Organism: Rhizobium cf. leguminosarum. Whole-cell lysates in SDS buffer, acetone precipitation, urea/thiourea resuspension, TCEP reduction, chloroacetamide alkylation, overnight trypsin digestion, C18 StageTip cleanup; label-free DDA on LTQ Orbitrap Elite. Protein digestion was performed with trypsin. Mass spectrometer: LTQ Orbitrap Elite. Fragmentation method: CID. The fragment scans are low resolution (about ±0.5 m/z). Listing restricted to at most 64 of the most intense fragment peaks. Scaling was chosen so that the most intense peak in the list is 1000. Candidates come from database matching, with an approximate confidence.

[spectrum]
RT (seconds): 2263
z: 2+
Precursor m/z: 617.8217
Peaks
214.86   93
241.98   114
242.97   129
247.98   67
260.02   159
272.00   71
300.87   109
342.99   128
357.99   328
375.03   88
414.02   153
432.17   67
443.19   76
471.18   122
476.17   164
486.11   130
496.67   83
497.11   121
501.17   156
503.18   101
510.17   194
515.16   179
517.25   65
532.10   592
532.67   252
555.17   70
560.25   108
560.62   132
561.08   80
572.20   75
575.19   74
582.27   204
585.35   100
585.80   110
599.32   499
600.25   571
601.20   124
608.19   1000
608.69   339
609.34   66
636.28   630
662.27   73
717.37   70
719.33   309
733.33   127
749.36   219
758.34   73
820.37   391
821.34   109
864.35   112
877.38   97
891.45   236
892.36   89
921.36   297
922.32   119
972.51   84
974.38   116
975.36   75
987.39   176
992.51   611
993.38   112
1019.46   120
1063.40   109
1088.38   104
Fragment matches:
242.97 → b2
247.98 → y2
357.99 → b3
432.17 → y4
486.11 → b4
496.67 → y9^2
582.27 → b5-NH3
599.32 → b5
608.69 → precursor-H2O^2
636.28 → y6
749.36 → y7
877.38 → y8
974.38 → y9-H2O
987.39 → b9
992.51 → y9
993.38 → y9+i
1088.38 → b10
Possible sequences:
#1 IEDQIGM[Oxidation]AITK (prob. 99%)
Modifications: oxidation on M7
Elemental formula: C52H91N13O19S
Error: +1.1 ppm
Backbone bonds with an ion: 7 of 10
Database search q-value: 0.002